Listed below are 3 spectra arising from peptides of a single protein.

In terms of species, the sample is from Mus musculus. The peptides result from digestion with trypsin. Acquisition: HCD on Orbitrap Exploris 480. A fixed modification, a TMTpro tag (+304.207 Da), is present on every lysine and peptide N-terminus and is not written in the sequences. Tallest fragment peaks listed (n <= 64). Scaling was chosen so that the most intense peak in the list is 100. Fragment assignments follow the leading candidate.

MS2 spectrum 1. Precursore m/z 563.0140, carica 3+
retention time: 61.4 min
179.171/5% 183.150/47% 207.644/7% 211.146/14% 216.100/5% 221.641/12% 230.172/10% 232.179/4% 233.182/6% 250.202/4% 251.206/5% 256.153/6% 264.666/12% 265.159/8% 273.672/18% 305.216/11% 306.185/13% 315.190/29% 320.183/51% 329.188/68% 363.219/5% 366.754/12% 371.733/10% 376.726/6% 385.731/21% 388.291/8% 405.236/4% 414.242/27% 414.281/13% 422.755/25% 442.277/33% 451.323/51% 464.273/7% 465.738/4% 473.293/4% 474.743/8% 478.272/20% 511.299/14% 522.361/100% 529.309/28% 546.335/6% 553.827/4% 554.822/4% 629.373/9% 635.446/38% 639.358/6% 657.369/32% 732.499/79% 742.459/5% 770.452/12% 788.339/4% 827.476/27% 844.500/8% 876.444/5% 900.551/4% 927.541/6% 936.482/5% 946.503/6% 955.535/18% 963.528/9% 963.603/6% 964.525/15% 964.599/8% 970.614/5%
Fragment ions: 183.150 = internal PL-CO, 211.146 = internal PL, 216.100 = internal SQ, 221.641 = b1(2+), 256.153 = b2-H2O(2+), 265.159 = b2(2+), 305.216 = whole tag, 320.183 = b3-H2O(2+), 329.188 = b3(2+), 366.754 = y4(2+), 376.726 = b4-H2O(2+), 385.731 = b4(2+), 405.236 = b5-H2O(2+), 414.242 = b5(2+), 414.281 = a1, 442.277 = b1, 451.323 = y1, 478.272 = b6(2+), 511.299 = b2-H2O, 522.361 = y2, 529.309 = b2, 629.373 = a3, 635.446 = y3, 639.358 = b3-H2O, 657.369 = b3, 732.499 = y4, 742.459 = a4, 770.452 = b4, 827.476 = b5, 900.551 = y6-NH3, 927.541 = a6, 955.535 = b6
Candidate: HSQLGQPLAK
Conf.: almost certain

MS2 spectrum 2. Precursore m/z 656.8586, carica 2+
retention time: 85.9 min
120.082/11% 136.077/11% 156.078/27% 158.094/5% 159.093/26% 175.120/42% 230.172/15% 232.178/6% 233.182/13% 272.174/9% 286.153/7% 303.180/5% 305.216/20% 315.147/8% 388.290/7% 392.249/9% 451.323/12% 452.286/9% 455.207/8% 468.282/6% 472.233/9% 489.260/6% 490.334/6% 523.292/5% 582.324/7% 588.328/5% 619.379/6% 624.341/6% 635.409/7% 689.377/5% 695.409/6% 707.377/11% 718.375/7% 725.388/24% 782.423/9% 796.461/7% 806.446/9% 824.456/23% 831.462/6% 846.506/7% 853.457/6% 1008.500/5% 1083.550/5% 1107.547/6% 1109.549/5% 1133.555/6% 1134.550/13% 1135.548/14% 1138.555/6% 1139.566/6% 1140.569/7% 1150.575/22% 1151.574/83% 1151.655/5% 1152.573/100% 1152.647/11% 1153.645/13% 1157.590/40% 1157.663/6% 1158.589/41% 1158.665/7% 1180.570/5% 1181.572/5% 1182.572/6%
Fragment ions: 158.094 = y1-NH3, 159.093 = immonium W, 175.120 = y1, 286.153 = y2-NH3, 303.180 = y2, 305.216 = whole tag, 392.249 = b1, 472.233 = y3-NH3, 489.260 = y3, 523.292 = b2, 588.328 = y4, 624.341 = b3, 689.377 = y5, 707.377 = b4-H2O, 725.388 = b4, 796.461 = a5, 806.446 = b5-H2O, 824.456 = b5
Candidate: SMTTVWQR
Conf.: almost certain

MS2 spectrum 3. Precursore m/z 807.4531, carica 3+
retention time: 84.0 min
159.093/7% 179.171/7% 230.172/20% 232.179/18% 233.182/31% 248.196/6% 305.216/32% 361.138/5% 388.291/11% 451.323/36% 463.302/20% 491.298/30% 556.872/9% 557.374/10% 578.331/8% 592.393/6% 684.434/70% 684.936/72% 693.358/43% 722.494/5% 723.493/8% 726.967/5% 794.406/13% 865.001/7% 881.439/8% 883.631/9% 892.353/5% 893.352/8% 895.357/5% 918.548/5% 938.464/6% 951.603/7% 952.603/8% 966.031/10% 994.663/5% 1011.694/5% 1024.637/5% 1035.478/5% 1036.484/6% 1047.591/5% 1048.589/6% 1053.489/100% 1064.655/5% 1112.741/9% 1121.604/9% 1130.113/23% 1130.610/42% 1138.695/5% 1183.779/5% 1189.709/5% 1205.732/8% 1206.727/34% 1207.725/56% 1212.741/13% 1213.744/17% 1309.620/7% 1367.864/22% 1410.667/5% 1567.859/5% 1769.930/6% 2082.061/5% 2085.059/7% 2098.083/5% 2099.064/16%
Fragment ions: 159.093 = immonium W, 305.216 = whole tag, 361.138 = internal DTSG, 451.323 = y1, 463.302 = a1, 491.298 = b1, 556.872 = y4(2+), 557.374 = y4(2+) M+1, 578.331 = b2, 592.393 = y5(2+), 684.434 = y7(2+), 684.936 = y7(2+) M+1, 693.358 = b3, 794.406 = b4, 881.439 = b5, 883.631 = y2, 938.464 = b6, 994.663 = y3-NH3, 1011.694 = y3, 1035.478 = b7-H2O, 1036.484 = b7-H2O M+1, 1053.489 = b7, 1112.741 = y4, 1183.779 = y5, 1367.864 = y7
Candidate: WSDTSGDPSATQKK
Conf.: almost certain

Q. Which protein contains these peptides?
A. Nesprin-1 (Syne1, Q6ZWR6).